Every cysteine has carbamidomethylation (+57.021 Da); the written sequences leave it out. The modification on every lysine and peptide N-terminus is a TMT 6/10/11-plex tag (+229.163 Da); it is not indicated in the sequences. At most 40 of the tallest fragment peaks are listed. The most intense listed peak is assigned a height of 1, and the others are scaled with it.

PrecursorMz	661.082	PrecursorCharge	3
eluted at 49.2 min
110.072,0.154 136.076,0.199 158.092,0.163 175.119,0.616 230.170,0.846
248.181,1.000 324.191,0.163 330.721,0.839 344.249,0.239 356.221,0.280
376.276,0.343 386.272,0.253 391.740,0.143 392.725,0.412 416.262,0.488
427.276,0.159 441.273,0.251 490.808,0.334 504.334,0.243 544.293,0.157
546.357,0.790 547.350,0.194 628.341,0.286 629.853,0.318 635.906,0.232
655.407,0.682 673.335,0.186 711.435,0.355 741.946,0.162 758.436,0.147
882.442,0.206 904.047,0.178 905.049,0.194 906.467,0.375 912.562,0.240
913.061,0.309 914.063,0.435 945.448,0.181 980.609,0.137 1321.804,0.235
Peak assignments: y(1) +R = 175.119, y(3)²⁺ +QK = 330.721, y(9)²⁺ = 635.906, y(11)²⁺ +PD = 741.946, b(1) +R = 386.272, b(4) +LPD = 711.435, b(4)²⁺ = 356.221, b(5)²⁺ +A = 391.740, b(6)²⁺ +V = 441.273, b(7) +V = 980.609, b(7)²⁺ = 490.808, b(8)²⁺ +I = 547.350, b(10) +ID = 1321.804, y(1)-NH3 = 158.092, y(4)-NH3 = 758.436, p-NH3³⁺ = 655.407, intact tag = 230.170
Proposed peptides:
1. RLPDAVVIIDQKR (near certain)
Mods: only the fixed ones | Explained intensity: 45% | Backbone bonds with an ion: 9 of 12 | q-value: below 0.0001 | Stretches of unproven order: P3-D4, I9-D10, Q11-K12

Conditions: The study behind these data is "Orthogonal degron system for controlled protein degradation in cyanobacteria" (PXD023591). Sample: Synechococcus elongatus PCC 7942 = FACHB-805. Recorded for this sample: strain: PCC 7942; method: TMT labelling, nanoLC-MS/MS Q Exactive HF-X, HCD DDA; mixed conditions: uninduced, 2 h induced, 4 h induced degron system (3 replicates each). Peptides were generated by digestion with trypsin.